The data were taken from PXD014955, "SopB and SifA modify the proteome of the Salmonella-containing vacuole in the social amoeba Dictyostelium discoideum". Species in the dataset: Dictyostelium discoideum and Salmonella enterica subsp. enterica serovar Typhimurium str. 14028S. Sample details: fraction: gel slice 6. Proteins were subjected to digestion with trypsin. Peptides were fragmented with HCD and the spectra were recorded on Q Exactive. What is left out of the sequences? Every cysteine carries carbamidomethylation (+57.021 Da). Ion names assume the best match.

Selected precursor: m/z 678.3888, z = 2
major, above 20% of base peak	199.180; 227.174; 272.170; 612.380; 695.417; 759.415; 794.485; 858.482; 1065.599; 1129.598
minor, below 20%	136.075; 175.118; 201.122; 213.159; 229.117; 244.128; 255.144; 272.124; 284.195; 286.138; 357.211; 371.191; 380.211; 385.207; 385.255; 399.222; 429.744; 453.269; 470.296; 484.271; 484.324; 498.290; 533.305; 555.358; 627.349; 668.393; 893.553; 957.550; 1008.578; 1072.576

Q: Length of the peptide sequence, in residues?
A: Residue count: 13.

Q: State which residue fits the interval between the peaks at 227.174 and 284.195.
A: The match is glycine (G): gap 57.021, residue mass 57.021.

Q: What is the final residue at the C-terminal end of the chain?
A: That is arginine (R).

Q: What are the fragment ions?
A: {"175.12": "y1", "199.18": "a2", "213.16": "internal-VL", "227.17": "b2", "255.14": "y2-17", "272.12": "internal-GDV", "272.17": "y2", "284.20": "b3", "286.14": "internal-IGD", "371.19": "internal-GDVV", "380.21": "y7^2+", "385.21": "internal-IGDV", "385.26": "y3", "399.22": "b4", "429.74": "y8^2+", "470.30": "a5", "484.32": "y4", "498.29": "b5", "555.36": "y5", "612.38": "y6", "695.42": "y7-64", "759.42": "y7", "794.49": "y8-64", "858.48": "y8", "893.55": "y9-64", "957.55": "y9", "1008.58": "y10-64", "1065.60": "y11-64", "1072.58": "y10", "1129.60": "y11"}

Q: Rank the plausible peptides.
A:
1. LIGDVVM[+15.9949]GAVLPR - 99%

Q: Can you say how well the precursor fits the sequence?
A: Expected m/z 678.3894; deviation -0.9 ppm.